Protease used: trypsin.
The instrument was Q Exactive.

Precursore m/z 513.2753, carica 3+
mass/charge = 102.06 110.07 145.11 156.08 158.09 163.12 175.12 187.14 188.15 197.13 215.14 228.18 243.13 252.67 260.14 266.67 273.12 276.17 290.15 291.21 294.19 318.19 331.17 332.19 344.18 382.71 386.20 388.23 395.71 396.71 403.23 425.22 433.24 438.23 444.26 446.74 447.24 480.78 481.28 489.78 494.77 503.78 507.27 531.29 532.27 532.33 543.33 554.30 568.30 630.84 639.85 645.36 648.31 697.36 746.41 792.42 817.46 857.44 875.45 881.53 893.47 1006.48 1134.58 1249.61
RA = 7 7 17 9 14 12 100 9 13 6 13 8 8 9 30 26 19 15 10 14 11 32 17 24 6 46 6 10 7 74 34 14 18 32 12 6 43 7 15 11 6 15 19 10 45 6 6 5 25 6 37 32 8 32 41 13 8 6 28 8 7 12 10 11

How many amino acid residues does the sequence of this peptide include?
Peptide length = 10 residues.

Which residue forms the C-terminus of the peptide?
R = arginine.

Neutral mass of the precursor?
Taking the proton mass 1.00728 off the m/z and then multiplying by 3 gives 1536.804 Da.

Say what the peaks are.
| m/z | ion |
|---|---|
| 175.12 | y1 +R |
| 290.15 | y2 +D |
| 403.23 | y3 +I |
| 532.27 | y4 +E |
| 645.36 | y5 +L |
| 746.41 | y6 +T |
| 875.45 | y7 +E |
| 438.23 | y7++ |
| 1006.48 | y8 +M |
| 639.85 | y9++ +K(itraq4) |
| 260.14 | b1 +(itraq4)-D |
| 532.33 | b2 +K(itraq4) |
| 266.67 | b2++ |
| 332.19 | b3++ +M |
| 792.42 | b4 +E |
| 396.71 | b4++ |
| 893.47 | b5 +T |
| 447.24 | b5++ |
| 503.78 | b6++ +L |
| 568.30 | b7++ +E |
| 158.09 | y1-NH3 |
| 273.12 | y2-NH3 |
| 386.20 | y3-NH3 |
| 857.44 | y7-H2O |
| 630.84 | y9-H2O++ |
| 494.77 | b6-H2O++ |
| 507.27 | prec-H2O+++ |
| 187.14 | internal TL-CO |
| 197.13 | internal TL-H2O |
| 215.14 | internal TL |
| 243.13 | internal LE |
| 344.18 | internal ETL |
| 102.06 | immonium E |
| 145.11 | tag ion |

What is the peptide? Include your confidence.
(itraq4)-DK(itraq4)METLEIDR
Estimated confidence: 99%
Also possible: none close

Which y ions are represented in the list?
y1, y2, y3, y4, y5, y6, y7, y8 and y9.

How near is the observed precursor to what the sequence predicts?
The calculated m/z is 513.2760, so the error is -1.3 ppm.